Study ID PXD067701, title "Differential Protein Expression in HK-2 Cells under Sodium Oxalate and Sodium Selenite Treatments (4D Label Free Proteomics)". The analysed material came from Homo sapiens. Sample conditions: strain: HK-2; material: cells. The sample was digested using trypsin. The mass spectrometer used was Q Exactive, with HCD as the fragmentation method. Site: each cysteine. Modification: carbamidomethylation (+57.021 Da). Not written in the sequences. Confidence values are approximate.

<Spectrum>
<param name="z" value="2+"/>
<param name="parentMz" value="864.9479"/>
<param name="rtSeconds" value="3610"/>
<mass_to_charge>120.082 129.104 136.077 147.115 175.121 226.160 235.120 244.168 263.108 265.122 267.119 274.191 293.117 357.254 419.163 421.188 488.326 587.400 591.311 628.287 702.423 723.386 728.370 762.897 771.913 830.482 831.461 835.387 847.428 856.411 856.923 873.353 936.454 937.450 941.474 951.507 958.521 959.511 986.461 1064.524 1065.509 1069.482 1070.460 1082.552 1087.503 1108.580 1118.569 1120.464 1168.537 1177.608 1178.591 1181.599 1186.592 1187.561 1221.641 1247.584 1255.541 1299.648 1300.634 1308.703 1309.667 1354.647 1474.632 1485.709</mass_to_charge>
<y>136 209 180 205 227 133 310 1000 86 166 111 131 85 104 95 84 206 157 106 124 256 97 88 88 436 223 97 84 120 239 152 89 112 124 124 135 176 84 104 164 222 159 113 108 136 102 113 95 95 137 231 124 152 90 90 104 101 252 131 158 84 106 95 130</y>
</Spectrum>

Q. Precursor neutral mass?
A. Subtract 1.00728 from the m/z and multiply the result by 2: 1727.881 Da.

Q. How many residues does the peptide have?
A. It contains 15 residues.

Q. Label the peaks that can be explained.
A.
y1-H2O 129.104
Y immonium 136.077
y1 147.115
y2-H2O 226.160
y2 244.168
y3 357.254
b4 421.188
b11-H2O^2 628.287
y12^2 723.386
y13^2 771.913
y9 1108.580
y11 1308.703

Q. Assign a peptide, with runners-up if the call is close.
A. ADPHSLCYDITVIPK - 99%

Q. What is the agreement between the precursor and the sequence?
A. The mass error is +15.0 ppm, as the calculated m/z is 864.9349.